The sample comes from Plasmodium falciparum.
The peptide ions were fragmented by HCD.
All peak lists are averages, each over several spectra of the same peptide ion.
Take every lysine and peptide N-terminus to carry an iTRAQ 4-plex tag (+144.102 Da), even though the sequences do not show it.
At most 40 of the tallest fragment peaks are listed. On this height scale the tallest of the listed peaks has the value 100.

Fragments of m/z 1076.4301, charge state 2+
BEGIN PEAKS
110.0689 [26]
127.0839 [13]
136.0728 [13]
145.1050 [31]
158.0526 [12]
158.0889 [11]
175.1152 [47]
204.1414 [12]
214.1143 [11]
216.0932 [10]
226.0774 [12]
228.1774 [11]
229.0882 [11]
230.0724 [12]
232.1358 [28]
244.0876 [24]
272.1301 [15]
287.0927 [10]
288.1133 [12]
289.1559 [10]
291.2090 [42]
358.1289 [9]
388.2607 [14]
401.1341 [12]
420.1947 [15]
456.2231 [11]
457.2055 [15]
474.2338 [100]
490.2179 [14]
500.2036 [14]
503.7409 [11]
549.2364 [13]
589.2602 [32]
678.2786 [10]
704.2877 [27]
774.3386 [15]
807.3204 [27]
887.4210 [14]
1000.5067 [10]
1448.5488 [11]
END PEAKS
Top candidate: SQNDDFSYEDEEEMNR (high)
PTMs: only the fixed ones | Calculated mass: 2150.8457 Da | Cleavages seen: 10 of 15 | Order not shown by the fragments: Q2-N3, F6-D10
Fragment annotation: 175.1152 (y1); 289.1559 (y2); 420.1947 (y3); 549.2364 (y4); 678.2786 (y5); 807.3204 (y6); 1448.5488 (y11); 232.1358 (b1); 474.2338 (b3); 589.2602 (b4); 704.2877 (b5); 158.0889 (y1-NH3); 272.1301 (y2-NH3); 456.2231 (b3-H2O); 457.2055 (b3-NH3); 204.1414 (a1); 230.0724 (int(ND)); 358.1289 (int(QND)); 136.0728 (Imm-Y); 145.1050 (cleaved tag)